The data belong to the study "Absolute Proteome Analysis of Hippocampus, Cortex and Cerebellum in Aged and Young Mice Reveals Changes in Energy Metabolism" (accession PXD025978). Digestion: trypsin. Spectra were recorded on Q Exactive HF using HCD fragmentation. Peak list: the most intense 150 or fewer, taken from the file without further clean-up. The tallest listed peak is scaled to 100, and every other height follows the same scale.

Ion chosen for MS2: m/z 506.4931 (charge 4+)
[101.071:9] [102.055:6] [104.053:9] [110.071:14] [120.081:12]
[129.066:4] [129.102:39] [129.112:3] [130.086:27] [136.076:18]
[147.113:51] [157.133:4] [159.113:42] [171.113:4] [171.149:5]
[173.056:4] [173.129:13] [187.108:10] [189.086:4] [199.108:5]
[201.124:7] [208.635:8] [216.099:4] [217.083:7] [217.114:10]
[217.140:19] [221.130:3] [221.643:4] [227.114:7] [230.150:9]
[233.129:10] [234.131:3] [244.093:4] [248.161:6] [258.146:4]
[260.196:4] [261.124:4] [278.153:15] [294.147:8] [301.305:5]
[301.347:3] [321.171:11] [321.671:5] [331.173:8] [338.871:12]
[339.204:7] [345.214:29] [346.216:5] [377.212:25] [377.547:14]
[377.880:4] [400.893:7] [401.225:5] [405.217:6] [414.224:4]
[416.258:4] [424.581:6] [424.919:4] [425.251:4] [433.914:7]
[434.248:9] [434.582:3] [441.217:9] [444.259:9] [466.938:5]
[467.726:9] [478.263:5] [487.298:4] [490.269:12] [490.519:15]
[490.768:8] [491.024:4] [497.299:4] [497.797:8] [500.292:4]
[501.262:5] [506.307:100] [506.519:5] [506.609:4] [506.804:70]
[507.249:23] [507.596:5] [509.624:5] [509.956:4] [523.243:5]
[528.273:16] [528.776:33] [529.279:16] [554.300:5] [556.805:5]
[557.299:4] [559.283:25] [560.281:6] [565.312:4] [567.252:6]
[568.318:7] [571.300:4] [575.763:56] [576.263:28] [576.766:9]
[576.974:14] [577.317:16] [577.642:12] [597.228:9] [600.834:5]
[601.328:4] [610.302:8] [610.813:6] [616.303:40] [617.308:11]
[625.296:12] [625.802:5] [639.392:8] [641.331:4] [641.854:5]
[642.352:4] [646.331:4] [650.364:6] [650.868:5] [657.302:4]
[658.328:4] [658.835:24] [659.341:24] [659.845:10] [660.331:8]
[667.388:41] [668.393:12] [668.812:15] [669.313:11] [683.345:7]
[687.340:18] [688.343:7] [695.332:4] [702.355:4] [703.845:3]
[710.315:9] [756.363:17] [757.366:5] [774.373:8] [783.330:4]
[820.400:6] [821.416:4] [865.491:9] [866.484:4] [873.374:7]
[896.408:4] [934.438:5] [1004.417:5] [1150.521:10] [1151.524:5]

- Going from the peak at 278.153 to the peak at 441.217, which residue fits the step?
  The two peaks differ by 163.064; this matches tyrosine (Y), residue mass 163.063.

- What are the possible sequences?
  SRSLDGASVSENHEIYMK (confidence 99%)

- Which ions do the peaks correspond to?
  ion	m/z
y1	147.113
y2	278.153
y3	441.217
y4	554.300
y5	683.345
y6	820.400
y7	934.438
y7^2	467.726
y9	1150.521
y9^2	575.763
y10^2	625.296
y11^2	668.812
b3	331.173
b4	444.259
b5	559.283
b6	616.303
b7	687.340
b8	774.373
y1-H2O	129.102
y1-NH3	130.086
y2-NH3	261.124
y8-H2O^2	523.243
y9-NH3^2	567.252
y12-H2O^2	695.332
b2-NH3	227.114
b8-H2O	756.363
a4	416.258
internal GAS	216.099
internal DGA	244.093
internal ASV	258.146
imm E	102.055
imm M	104.053
imm H	110.071
imm R	129.112
imm Y	136.076
y9^2 isotope	576.263
y9^2 2nd isotope	576.766
b6 isotope	617.308
y10^2 isotope	625.802
y11^2 isotope	669.313
b7 isotope	688.343
b8-H2O isotope	757.366
y9 isotope	1151.524

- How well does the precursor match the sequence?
  Expected m/z 506.4942; deviation -2.2 ppm.

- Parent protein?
  Band 4.1-like protein 3 (Epb41l3, Q9WV92), residues 449 to 466; number of other genes with the same peptide: 1.